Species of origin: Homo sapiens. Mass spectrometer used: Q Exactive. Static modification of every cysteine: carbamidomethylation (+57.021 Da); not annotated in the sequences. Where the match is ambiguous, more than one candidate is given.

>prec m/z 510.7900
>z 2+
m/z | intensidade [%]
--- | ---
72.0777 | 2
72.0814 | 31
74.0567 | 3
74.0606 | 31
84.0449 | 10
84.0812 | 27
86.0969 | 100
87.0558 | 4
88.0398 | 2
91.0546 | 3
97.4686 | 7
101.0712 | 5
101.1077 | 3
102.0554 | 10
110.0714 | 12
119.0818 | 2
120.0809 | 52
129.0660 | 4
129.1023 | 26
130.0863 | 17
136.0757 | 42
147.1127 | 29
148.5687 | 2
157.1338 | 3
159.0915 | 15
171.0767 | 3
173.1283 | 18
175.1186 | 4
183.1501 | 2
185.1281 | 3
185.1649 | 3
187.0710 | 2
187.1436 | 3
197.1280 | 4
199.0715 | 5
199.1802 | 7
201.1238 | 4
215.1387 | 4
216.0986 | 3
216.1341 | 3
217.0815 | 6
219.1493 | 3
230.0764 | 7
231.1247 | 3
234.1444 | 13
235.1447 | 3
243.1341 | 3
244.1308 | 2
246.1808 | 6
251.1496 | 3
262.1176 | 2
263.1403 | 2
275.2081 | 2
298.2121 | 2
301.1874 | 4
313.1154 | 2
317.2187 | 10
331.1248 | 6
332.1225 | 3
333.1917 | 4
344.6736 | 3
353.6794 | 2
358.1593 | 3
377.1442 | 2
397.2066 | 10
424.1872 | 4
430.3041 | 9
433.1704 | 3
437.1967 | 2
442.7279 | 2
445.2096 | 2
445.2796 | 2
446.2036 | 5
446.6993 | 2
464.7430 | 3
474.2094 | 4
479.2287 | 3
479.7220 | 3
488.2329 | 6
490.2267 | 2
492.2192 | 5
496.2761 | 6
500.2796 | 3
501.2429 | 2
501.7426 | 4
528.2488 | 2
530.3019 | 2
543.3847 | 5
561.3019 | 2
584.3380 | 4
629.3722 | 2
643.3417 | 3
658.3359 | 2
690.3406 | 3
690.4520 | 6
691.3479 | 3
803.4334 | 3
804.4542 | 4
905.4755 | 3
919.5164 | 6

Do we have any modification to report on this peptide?
Yes, the peptide carries acetylation on the N-terminus.

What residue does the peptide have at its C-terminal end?
Residue: lysine (K).

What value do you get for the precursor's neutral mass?
Taking the proton mass 1.00728 off the m/z and then multiplying by 2 gives 1019.565 Da.

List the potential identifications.
[+42.0106]-SSFQVVALK - 99%

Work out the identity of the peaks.
72.0814: imm(V), 84.0449: imm(Q-NH3), 84.0812: imm(K-NH3), 86.0969: imm(L/I), 101.0712: imm(Q), 101.1077: imm(K), 102.0554: a1+, 120.0809: imm(F), 129.1023: y1-H2O+, 130.0863: y1-NH3+, 147.1127: y1+, 199.0715: b2-H2O+, 217.0815: b2+, 430.3041: y4+, 474.2094: b4-H2O+, 492.2192: b4+, 690.3406: b6+

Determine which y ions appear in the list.
y1 and y4.

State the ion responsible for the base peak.
The identity of the m/z 86.0969 peak is imm(L/I): the immonium ion of leucine or isoleucine.

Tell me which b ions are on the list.
b2, b4 and b6.

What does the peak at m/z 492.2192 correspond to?
The peak at m/z 492.2192 is b4+: the first 4 residues (SSFQ), charge 1+.